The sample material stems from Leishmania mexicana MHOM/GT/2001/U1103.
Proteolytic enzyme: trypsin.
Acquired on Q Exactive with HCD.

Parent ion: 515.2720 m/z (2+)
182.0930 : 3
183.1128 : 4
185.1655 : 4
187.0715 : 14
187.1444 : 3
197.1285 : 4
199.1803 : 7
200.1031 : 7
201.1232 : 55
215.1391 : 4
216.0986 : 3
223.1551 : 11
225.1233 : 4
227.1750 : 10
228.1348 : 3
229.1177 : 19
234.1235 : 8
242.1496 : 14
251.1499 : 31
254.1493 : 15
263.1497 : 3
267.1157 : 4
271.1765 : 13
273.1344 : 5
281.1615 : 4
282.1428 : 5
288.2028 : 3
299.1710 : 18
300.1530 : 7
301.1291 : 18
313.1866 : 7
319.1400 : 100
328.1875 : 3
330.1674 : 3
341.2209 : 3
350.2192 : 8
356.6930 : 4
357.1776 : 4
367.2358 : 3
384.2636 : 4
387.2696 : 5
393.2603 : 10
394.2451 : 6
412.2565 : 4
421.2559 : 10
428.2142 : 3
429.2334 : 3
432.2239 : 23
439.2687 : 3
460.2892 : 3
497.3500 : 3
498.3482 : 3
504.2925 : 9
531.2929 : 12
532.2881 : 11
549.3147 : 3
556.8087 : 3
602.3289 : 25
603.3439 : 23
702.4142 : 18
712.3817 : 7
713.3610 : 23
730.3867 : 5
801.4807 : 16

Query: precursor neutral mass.
Multiplying (m/z − 1.00728) by 2 gives a neutral mass of 1028.529 Da.

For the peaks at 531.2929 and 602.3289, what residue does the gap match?
The gap equals 71.0360 and corresponds to alanine (A), which has a residue mass of 71.0371.

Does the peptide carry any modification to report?
No, there is none to report.

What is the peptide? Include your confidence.
ADLQAVLHY [0.99]

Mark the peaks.
  187.0715 b2
  282.1428 b3-H2O
  299.1710 internal QAV
  300.1530 b3
  301.1291 y2-H2O
  313.1866 internal LQA
  319.1400 y2
  350.2192 internal VLH
  357.1776 internal DLQ
  412.2565 internal LQAV
  421.2559 internal AVLH
  428.2142 b4
  432.2239 y3
  531.2929 y4
  602.3289 y5
  713.3610 y6-NH3
  730.3867 y6